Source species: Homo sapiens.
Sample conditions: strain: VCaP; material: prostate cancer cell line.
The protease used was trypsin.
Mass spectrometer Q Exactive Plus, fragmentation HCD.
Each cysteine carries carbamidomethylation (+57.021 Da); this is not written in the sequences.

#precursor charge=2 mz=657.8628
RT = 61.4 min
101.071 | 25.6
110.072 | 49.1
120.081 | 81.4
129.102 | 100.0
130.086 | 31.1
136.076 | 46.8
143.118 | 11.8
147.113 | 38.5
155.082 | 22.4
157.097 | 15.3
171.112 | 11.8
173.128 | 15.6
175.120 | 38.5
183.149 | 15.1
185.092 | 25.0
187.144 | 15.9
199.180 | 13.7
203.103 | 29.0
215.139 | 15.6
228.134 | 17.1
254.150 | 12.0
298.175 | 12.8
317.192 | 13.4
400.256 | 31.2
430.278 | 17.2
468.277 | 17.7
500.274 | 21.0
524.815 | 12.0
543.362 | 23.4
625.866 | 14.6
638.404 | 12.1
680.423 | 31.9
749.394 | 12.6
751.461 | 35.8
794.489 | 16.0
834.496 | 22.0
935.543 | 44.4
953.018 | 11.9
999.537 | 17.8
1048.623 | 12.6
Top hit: TTITM[+15.9949]AHLLAAR 99%
Error: -1.1 ppm | Matched intensity: 42% | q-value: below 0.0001 | Stretches of unproven order: T4-M5
Fragment assignments: 110.072 (imm(H)), 175.120 (y1), 185.092 (b2-H2O), 203.103 (b2), 298.175 (b3-H2O), 317.192 (y3), 430.278 (y4), 468.277 (y9-CH4SO^2+), 500.274 (y9^2+), 543.362 (y5), 625.866 (parent-CH4SO^2+), 680.423 (y6), 751.461 (y7), 834.496 (y8-CH4SO), 935.543 (y9-CH4SO), 999.537 (y9), 1048.623 (y10-CH4SO)